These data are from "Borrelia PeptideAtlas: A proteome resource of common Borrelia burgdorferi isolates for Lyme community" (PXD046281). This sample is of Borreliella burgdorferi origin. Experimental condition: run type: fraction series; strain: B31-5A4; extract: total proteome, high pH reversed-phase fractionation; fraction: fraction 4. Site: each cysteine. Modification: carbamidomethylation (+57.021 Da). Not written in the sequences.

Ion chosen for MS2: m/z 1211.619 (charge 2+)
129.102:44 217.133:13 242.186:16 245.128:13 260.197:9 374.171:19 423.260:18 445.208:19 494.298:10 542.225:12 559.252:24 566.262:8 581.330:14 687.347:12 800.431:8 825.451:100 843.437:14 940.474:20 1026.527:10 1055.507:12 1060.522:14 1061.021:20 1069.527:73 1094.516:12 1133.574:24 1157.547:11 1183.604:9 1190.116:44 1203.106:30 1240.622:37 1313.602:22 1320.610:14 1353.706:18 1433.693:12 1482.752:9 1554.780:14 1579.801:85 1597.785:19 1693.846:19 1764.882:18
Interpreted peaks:
mz,ion
260.197,y2 +IK
423.260,y3 +Y
494.298,y4 +A
581.330,y5 +S
825.451,y7 +PF
940.474,y8 +D
1055.507,y9 +D
1183.604,y10 +K
1240.622,y11 +G
1353.706,y12 +L
1482.752,y13 +E
1579.801,y14 +P
1764.882,y16 +AN
1069.527,y19²⁺ +PFE
1133.574,y20²⁺ +K
1693.846,b15
129.102,y1-H2O
242.186,y2-H2O
1060.522,y19-H2O²⁺
1061.021,y19-NH3²⁺
217.133,internal PF-CO
245.128,internal PF
374.171,internal PFE
445.208,internal PFEA
559.252,internal PFEAN
566.262,internal PFSAY
Matches:
1. [Acetyl]-LKPFEANPELGKDDPFSAYIK at M+1: 90%
PTMs: acetylation on the N-terminus; Calculated mass: 2420.2264 Da; Cleavages seen: 16 of 20; Neutral mass: 2421.223 Da (M+1 peak)